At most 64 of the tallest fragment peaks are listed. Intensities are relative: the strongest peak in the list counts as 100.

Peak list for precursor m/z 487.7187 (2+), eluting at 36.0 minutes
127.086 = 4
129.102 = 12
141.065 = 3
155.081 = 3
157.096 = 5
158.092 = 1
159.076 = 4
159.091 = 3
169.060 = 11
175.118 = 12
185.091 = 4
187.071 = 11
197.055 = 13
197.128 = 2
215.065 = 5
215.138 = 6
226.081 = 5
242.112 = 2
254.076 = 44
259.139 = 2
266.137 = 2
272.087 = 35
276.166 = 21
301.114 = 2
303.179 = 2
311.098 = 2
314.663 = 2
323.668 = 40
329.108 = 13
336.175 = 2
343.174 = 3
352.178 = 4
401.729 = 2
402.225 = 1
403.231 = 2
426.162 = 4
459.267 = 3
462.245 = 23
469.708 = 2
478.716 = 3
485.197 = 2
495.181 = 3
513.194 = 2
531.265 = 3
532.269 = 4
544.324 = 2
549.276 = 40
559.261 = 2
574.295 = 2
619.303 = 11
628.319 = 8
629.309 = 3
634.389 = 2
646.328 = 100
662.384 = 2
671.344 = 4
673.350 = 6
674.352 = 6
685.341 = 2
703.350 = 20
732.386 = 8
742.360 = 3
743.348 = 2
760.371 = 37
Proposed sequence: (+42.01)-GDGGAERDR, 70%; something else, 30%
Marked peaks:
646.33	y5
254.08	b3-H2O
323.67	y5²⁺
760.37	y7
272.09	b3
703.35	y6
197.06	b2-H2O
329.11	b4
175.12	y1
187.07	a2
628.32	y5-H2O
215.07	b2
352.18	y6²⁺
343.17	y6-H2O²⁺
629.31	y5-NH3
478.72	precursor-H2O²⁺
742.36	y7-H2O
314.66	y5-H2O²⁺
743.35	y7-NH3
311.10	b4-H2O
685.34	y6-H2O
301.11	a4
158.09	y1-NH3

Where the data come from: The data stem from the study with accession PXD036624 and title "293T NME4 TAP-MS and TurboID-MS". Origin (species): Homo sapiens. Experimental condition: strain: HEK293T; material: cells; treatment: bait: NME4. Peptides were produced with trypsin as the protease. The instrument in this experiment was Q Exactive HF; ions were fragmented by HCD.